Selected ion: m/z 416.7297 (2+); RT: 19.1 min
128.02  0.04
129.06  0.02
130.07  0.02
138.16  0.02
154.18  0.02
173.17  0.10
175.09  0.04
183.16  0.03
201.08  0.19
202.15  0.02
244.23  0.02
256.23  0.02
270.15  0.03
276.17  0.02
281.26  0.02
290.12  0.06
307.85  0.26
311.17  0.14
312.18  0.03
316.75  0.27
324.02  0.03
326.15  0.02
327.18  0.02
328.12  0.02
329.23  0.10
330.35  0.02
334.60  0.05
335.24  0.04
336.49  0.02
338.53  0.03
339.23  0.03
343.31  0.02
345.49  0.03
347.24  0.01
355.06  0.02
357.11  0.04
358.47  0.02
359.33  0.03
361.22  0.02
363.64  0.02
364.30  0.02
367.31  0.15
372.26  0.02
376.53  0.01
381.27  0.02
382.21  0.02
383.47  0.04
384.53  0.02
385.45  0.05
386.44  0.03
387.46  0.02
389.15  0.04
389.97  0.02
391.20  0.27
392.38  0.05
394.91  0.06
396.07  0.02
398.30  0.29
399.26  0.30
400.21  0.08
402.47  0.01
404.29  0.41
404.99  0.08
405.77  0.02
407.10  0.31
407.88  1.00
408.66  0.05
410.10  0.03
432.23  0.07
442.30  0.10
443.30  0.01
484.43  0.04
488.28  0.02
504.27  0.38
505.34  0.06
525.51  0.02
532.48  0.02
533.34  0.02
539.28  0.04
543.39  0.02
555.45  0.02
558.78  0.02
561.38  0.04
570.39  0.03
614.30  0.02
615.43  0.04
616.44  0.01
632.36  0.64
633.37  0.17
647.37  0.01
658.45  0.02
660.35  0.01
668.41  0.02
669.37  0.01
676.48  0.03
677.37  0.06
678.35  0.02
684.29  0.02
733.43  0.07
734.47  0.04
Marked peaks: 175.09: y1, 391.20: y3, 504.27: y4, 632.36: y5, 316.75: y5++, 201.08: b2, 329.23: b3, 442.30: b4, 307.85: y5-H2O++, 183.16: b2-H2O, 311.17: b3-H2O, 173.17: a2, 407.88: parent-H2O++, 392.38: y3 iso1, 443.30: b4 iso1, 505.34: y4 iso1, 633.37: y5 iso1
Best match: EAKLESR, moderate; LSQEISR, very weak
Another sequence also explains some of the peaks.
Precursor neutral mass: 831.445 Da

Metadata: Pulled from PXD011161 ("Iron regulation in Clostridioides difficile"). Taxon: Clostridioides difficile 050-P50-2011. Sample conditions: material: cells (cytoplasmic proteome); genotype: wild type; treatment: high iron; dose: 15 µM iron; time: exponential growth phase; medium: Clostridium difficile minimal medium (CDMM). Peptides were generated by digestion with trypsin. Fragmentation by CID; spectra measured on LTQ Orbitrap Elite. Expect fragment mass errors of up to 0.5 m/z.